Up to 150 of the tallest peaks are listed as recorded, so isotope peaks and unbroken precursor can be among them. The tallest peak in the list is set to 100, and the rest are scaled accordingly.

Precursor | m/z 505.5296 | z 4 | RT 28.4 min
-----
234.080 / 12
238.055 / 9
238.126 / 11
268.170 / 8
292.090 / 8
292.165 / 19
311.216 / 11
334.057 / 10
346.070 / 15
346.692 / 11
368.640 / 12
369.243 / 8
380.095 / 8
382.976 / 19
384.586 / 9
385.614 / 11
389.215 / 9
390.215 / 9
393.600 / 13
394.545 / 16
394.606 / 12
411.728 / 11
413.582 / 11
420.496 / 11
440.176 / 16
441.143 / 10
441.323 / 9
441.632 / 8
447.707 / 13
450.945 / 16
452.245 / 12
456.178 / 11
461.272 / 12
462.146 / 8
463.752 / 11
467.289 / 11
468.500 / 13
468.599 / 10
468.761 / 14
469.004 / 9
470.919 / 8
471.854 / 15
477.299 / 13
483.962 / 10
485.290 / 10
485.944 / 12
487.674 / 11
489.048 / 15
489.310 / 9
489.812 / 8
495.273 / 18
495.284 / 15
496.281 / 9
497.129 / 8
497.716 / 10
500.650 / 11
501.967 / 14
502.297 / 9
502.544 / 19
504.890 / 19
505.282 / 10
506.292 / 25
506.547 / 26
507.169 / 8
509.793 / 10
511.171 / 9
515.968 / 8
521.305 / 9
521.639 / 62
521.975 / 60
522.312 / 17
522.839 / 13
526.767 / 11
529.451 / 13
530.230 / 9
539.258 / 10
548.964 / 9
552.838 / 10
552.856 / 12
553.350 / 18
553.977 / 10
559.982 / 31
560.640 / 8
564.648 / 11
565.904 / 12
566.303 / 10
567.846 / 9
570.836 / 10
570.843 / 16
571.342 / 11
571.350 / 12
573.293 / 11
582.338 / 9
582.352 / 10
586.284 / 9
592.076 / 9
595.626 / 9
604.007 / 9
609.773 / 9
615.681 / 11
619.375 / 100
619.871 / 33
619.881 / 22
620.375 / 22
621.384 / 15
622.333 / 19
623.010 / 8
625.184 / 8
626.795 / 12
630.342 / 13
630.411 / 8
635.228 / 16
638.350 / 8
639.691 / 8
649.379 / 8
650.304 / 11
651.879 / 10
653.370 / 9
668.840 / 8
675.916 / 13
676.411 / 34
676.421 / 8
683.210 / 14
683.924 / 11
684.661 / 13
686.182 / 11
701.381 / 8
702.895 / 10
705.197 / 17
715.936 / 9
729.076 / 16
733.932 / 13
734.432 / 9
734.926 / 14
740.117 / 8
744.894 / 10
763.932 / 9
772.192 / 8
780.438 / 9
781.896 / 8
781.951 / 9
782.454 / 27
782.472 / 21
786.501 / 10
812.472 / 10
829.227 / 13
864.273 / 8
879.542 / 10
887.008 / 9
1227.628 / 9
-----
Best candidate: NNLDPDLPYKFLKAKKD, 90%
Modified residues: none; Theoretical neutral mass: 2018.0837 Da; Intensity explained: 22%; Source protein: Dehydrogenase/reductase SDR family member 7 (Dhrs7, Q9CXR1); Protein positions: 322-338; Protein's organism: Mus musculus; Precursor neutral mass: 2018.089 Da
Fragment annotation: b4-NH3+ = 440.176; internal LKAK = 441.323; y11+++ = 450.945; y4+ = 461.272; y8++ = 489.310; y8++ M+1 = 489.812; y13+++ = 521.639; y13+++ M+1 = 521.975; y13+++ M+2 = 522.312; y14+++ = 559.982; y9++ = 570.843; y9++ M+1 = 571.342; y10++ = 619.375; y10++ M+1 = 619.881; y11++ = 675.916; y11++ M+1 = 676.421; y13++ = 781.951; y15-H2O++ = 887.008

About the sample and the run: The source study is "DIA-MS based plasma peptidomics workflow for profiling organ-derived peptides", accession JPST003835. The sample under study is from Mus musculus. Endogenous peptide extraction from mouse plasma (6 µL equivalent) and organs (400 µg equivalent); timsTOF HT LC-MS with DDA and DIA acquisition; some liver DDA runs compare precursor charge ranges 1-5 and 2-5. The sample: material: liver; extract: endogenous peptide extract. Proteolytic digestion was not part of the sample preparation. These spectra were measured on timsTOF HT.